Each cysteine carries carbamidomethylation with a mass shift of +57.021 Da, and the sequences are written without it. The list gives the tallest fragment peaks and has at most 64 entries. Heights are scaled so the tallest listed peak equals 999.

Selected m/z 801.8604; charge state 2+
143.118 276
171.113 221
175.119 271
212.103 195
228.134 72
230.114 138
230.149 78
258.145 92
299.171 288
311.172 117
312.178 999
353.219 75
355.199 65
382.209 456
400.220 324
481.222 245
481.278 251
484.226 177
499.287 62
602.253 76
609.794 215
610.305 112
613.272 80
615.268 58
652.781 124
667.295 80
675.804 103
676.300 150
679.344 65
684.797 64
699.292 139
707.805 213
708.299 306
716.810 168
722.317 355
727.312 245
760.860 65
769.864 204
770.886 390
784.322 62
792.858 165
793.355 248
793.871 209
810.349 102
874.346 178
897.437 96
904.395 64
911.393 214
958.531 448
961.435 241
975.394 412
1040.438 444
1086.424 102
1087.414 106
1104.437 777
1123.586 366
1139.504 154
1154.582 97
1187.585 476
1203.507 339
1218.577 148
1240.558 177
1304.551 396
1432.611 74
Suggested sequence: AVQTVETM(ox)NEGDHR
Reliability: 0.99
Molecular formula: C63H103N21O26S
Backbone bonds with an ion: 11 of 13
Source protein: Gem-associated protein 6 (GEMIN6, Q8WXD5)
Location: 64-77
Residues the ladder does not order: A1-V2, G11-D12
Peak identities: 143.118 (a2) | 171.113 (b2) | 175.119 (y1) | 212.103 (int(QT-18)) | 228.134 (int(VQ)) | 230.114 (int(QT)) | 299.171 (b3) | 312.178 (y2) | 382.209 (b4-18) | 400.220 (b4) | 481.278 (b5-18) | 484.226 (y4) | 499.287 (b5) | 602.253 (y10(2+)) | 613.272 (y5) | 652.781 (y11(2+)) | 707.805 (y12-18(2+)) | 708.299 (y12-17(2+)) | 716.810 (y12(2+)) | 727.312 (y6) | 769.864 (precursor-64(2+)) | 792.858 (precursor-18(2+)) | 793.355 (precursor-17(2+)) | 810.349 (y7-64) | 874.346 (y7) | 911.393 (y8-64) | 975.394 (y8) | 1040.438 (y9-64) | 1086.424 (y9-18) | 1087.414 (y9-17) | 1104.437 (y9) | 1139.504 (y10-64) | 1203.507 (y10) | 1240.558 (y11-64) | 1304.551 (y11) | 1432.611 (y12)

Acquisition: Organism: Homo sapiens. Protein amino groups acetylated, ubiquitin removed by USP2 catalytic core, freed lysine amines chemically tagged; ubiquitinated peptides isolated by COFRADIC fractionation; LC-MS/MS on Q Exactive. Experimental condition: run type: fraction series; strain: Jurkat; material: cell lysate; extract: ubiquitinated peptides (COFRADIC enrichment); method: Q Exactive. Fragmentation = HCD.